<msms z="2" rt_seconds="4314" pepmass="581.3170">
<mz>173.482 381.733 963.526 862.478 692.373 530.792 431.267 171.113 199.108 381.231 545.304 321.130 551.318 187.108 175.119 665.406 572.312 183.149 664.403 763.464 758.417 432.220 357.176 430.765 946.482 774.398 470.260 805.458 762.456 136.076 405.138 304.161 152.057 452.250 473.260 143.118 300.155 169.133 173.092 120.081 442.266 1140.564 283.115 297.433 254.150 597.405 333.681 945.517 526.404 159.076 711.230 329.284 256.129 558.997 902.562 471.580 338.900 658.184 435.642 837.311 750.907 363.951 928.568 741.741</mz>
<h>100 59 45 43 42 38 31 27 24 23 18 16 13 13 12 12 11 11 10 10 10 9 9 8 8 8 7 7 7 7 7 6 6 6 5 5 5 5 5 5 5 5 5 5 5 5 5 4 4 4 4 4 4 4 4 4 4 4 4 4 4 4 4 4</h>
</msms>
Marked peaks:
F immonium: 120.08
int(TG): 159.08
a2: 171.11
y1: 175.12
b2: 199.11
int(PTG): 256.13
b3: 300.16
y2: 304.16
b4: 357.18
int(GLFI): 431.27
y3: 432.22
a5: 442.27
b5-H2O: 452.25
b5: 470.26
y8-H2O(2+): 473.26
y9(2+): 530.79
y4: 545.30
prec-H2O(2+): 572.31
y5: 692.37
y6: 805.46
y7: 862.48
y8-H2O: 945.52
y8: 963.53
Leading candidate: TPTGLFIQER
Certainty: 99%
Chemical formula: C52H84N14O16 | Matched intensity: 46% | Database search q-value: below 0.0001 | Taxon: Chlamydomonas reinhardtii | Order not shown by the fragments: none

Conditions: Species of origin: Chlamydomonas reinhardtii. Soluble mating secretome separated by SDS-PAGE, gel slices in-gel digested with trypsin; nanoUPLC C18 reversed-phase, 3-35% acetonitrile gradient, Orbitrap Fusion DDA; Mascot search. Experimental condition: material: soluble secretome of mating gametes; extract: SDS-PAGE gel slice, tryptic digest. Proteins were digested with trypsin. The mass spectrometer used was Orbitrap Fusion, with HCD as the fragmentation method.